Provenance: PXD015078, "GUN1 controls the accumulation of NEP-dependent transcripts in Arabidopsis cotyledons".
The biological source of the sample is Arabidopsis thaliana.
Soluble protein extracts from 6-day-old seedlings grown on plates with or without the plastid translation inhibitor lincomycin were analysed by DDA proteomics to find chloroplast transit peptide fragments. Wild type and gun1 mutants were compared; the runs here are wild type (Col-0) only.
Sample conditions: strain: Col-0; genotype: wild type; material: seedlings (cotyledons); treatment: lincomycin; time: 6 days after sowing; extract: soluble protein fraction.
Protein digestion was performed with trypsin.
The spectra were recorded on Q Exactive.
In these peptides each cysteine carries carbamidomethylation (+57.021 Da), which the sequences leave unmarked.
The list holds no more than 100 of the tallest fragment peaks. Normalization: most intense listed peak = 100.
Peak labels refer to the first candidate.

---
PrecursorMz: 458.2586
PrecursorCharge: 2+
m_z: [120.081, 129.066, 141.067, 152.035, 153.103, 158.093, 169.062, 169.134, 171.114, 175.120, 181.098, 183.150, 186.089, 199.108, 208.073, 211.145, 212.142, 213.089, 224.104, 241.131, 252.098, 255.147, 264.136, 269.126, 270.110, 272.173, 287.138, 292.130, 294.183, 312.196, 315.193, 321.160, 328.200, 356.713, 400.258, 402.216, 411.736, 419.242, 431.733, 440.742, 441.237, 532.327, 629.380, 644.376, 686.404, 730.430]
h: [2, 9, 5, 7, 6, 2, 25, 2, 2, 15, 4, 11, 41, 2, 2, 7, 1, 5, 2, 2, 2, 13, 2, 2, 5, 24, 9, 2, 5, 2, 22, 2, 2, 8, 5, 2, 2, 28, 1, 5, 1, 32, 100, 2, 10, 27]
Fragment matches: 175.12 (y1 +R), 272.17 (y2 +P), 419.24 (y3 +F), 532.33 (y4 +L), 629.38 (y5 +P), 315.19 (y5^2+), 730.43 (y6 +T), 186.09 (b2 +GQ), 287.14 (b3 +T), 255.15 (y2-17), 402.22 (y3-17), 356.71 (y6-18^2+), 169.06 (b2-17), 269.13 (b3-18), 270.11 (b3-17), 158.09 (a2), 171.11 (TP-28 internal), 181.10 (TP-18 internal), 183.15 (PL-28 internal), 199.11 (TP internal), 211.15 (PL internal), 294.18 (TPL-18 internal), 312.20 (TPL internal), 120.08 (imm F)
Leading candidate: GQTPLFPR, 99%
Modified residues: none | Formula: C42H66N12O11 | Theoretical neutral mass: 914.4974 Da | Bonds covered: 6 of 7 | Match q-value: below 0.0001 | Residues the ladder does not order: G1-Q2